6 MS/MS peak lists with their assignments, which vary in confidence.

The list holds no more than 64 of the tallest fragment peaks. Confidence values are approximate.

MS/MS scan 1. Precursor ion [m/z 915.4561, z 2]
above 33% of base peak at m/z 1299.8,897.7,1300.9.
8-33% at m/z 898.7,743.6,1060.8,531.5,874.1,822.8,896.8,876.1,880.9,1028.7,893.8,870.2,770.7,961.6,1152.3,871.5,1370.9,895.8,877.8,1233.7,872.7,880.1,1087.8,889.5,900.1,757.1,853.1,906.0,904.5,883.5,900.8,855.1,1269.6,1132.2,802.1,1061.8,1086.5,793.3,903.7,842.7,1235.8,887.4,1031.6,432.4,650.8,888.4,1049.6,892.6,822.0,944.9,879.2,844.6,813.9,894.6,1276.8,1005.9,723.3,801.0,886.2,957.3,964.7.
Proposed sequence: FAVAAAPAASETPADAAGGGK (0.90)
Mods: none
Matched intensity: 32%
Source protein: 60S acidic ribosomal protein P0 (SELMODRAFT_437282, D8QPV7)
Fragment matches: a5+ = 432.4; b6+ = 531.5; y15++ = 650.8; y9+ = 743.6; y18++ = 757.1; b9+ = 770.7; y10+ = 844.6; y12+ = 1060.8; y12+ 13C = 1061.8; b12+ = 1087.8; y15+ = 1299.8; y15+ 13C = 1300.9; y16+ or b15+ = 1370.9

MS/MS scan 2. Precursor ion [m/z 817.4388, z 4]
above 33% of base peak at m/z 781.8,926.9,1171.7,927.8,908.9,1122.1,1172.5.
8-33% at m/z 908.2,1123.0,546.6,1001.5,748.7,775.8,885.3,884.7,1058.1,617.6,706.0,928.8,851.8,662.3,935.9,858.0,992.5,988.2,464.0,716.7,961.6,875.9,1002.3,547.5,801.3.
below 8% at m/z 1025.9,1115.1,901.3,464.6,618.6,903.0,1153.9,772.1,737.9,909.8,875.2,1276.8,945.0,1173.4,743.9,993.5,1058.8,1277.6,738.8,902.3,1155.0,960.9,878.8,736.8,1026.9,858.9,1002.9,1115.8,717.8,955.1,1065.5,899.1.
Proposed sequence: GGLVHPHTSIEDLDELSSLLQVPLVAGTVNR (0.70)
Fragment matches: y9++ = 464.0; b5+ = 464.6; y5+ = 546.6; y5+ 13C = 547.5; y6+ = 617.6; y6+ 13C = 618.6; y7+ = 716.7; y7+ 13C = 717.8; b14++ = 736.8; b15++ = 801.3; b17++ = 901.3; b26+++ = 908.2; y9+ = 926.9; y9+ 13C = 927.8; b18++ = 945.0; b19-H2O++ = 992.5; y10+ = 1025.9; y10+ 13C = 1026.9; y11+ = 1153.9; y11+ 13C = 1155.0

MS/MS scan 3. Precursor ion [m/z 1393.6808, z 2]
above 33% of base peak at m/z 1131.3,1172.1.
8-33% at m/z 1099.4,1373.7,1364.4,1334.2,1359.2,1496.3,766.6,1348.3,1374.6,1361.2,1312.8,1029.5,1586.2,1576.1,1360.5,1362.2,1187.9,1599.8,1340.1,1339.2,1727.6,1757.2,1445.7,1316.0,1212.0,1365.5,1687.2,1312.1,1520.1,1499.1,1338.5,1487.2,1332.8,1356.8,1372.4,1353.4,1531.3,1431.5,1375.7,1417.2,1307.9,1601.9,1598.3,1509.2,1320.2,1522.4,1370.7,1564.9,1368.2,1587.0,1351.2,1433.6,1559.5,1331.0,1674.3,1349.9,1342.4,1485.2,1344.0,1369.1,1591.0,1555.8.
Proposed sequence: GLELIPSENFTSTSVM[Oxidation]QAVGSIM[Oxidation]TNK (0.90)
Mods: oxidation on M16 and oxidation on M23
Matched intensity: 20%
Fragment matches: y7+ = 766.6; y21++ = 1131.3; y22++ = 1187.9; y11+ = 1212.0; y14+ = 1499.1; b15+ = 1576.1; y15+ = 1586.2; y15+ 13C = 1587.0; y16+ = 1687.2

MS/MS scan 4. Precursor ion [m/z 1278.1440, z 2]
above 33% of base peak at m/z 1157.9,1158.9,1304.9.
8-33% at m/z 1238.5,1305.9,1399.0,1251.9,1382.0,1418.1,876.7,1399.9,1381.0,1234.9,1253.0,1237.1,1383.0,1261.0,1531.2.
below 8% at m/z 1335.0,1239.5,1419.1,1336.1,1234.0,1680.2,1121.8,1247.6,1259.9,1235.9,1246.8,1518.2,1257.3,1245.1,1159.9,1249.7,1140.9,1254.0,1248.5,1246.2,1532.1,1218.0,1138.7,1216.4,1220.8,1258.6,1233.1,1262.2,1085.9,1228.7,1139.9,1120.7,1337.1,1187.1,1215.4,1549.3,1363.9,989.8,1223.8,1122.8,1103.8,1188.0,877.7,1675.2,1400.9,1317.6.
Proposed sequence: LYQM[Oxidation]QSNGSLLFPAINVNDSVTK (0.90)
Mods: oxidation on M4
Matched intensity: 61%
Source protein: Adenosylhomocysteinase (SELMODRAFT_158886, D8SW83)
Fragment matches: y8+ = 876.7; y8+ 13C = 877.7; y9+ = 989.8; b10-H2O+ = 1120.7; b10-NH3+ = 1121.8; b10-NH3+ 13C = 1122.8; b10+ = 1138.7; y11+ = 1157.9; y11+ 13C = 1158.9; b11-NH3+ = 1234.9; b11-NH3+ 13C = 1235.9; b11+ = 1251.9; b11+ 13C = 1253.0; y12+ = 1304.9; y12+ 13C = 1305.9; b12-H2O+ = 1381.0; b12+ = 1399.0; b12+ 13C = 1399.9; y13+ = 1418.1; y13+ 13C = 1419.1; y14+ = 1531.2; y14+ 13C = 1532.1; y16+ = 1675.2; b15+ = 1680.2

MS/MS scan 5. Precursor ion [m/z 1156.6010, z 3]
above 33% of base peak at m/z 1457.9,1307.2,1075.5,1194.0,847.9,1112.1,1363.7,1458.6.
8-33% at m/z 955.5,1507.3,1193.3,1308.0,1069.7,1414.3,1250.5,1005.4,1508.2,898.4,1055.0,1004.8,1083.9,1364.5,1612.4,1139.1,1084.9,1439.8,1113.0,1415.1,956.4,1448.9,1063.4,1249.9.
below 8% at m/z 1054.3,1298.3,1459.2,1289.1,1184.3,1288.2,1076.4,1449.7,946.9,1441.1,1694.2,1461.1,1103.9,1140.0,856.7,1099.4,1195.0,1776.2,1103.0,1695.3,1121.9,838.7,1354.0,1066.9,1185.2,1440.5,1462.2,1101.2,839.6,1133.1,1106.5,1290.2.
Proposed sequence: MNPLVSTLNLYDVVNTPGVTADVSHIDASAVVR (0.90)
Mods: none
Matched intensity: 17%
Source protein: Malate dehydrogenase (MDH1-1, D8RHW2)
Fragment matches: y17++ = 847.9; y18++ = 898.4; y19++ = 955.5; y20++ = 1004.8; y21++ = 1054.3; y22++ = 1112.1; y23++ = 1193.3; y24++ = 1249.9

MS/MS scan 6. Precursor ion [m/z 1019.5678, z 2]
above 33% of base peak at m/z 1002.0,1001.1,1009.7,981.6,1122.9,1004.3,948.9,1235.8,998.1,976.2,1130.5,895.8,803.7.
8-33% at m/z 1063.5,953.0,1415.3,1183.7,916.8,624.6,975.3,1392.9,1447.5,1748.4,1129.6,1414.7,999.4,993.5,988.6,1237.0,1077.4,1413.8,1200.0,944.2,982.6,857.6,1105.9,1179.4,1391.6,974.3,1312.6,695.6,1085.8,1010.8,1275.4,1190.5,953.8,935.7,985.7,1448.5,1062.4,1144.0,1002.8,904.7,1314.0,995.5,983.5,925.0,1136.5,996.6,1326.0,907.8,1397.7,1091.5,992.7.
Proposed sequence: GIEVYQILLNSLASFVGSK (0.90)
Mods: none
Matched intensity: 22%
Fragment matches: y6+ = 624.6; y7+ = 695.6; b7+ = 803.7; y9+ = 895.8; b8+ = 916.8; y10+ = 1009.7; y11-NH3+ = 1105.9; y11+ = 1122.9; b10+ = 1144.0; y12+ = 1235.8; y12+ 13C = 1237.0; b12-H2O+ = 1326.0; b16+ = 1748.4

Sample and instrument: The sample was sourced from Selaginella moellendorffii. Proteins were subjected to digestion with trypsin. Spectra from Orbitrap Fusion Lumos. Fragment m/z values are accurate only to about 0.5.